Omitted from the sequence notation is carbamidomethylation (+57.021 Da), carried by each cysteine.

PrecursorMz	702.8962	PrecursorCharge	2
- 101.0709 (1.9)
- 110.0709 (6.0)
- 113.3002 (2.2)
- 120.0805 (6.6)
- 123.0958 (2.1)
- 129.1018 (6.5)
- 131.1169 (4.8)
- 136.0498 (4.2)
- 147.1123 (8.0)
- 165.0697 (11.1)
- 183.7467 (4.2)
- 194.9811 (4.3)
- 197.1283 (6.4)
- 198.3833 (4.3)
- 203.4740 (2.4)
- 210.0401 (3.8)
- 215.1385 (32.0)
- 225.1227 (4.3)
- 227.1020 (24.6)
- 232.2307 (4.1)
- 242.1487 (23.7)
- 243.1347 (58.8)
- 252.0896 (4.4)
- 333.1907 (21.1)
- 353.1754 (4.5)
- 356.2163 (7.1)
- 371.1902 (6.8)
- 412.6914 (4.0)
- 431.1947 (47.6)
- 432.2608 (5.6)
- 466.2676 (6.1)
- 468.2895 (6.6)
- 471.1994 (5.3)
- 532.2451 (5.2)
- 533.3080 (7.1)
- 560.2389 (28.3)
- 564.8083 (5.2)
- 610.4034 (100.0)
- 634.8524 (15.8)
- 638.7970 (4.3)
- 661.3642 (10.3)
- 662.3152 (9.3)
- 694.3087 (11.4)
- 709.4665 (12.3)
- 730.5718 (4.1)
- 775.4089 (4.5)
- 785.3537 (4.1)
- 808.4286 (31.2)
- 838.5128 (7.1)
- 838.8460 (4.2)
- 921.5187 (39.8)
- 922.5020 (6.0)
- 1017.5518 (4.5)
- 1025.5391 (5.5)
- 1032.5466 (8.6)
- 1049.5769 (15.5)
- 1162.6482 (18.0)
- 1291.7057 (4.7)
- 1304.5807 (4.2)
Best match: IELQLFQTVWK 99%
Elemental formula: C68H105N15O17 | Monoisotopic mass: 1403.7813 Da | Explained intensity: 42% | Bonds covered: 10 of 10
Annotation:
101.0709  Q immonium
120.0805  F immonium
129.1018  y1-H2O
147.1123  y1
215.1385  a2
225.1227  b2-H2O
243.1347  b2
333.1907  y2
356.2163  b3
371.1902  ELQ internal
432.2608  y3
466.2676  b4-H2O
533.3080  y4
661.3642  y5
808.4286  y6
921.5187  y7
1032.5466  y8-NH3
1049.5769  y8
1162.6482  y9
1291.7057  y10

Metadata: The sample: run type: standard. Precursor fragmentation: HCD. These are synthetic peptides, not a digest.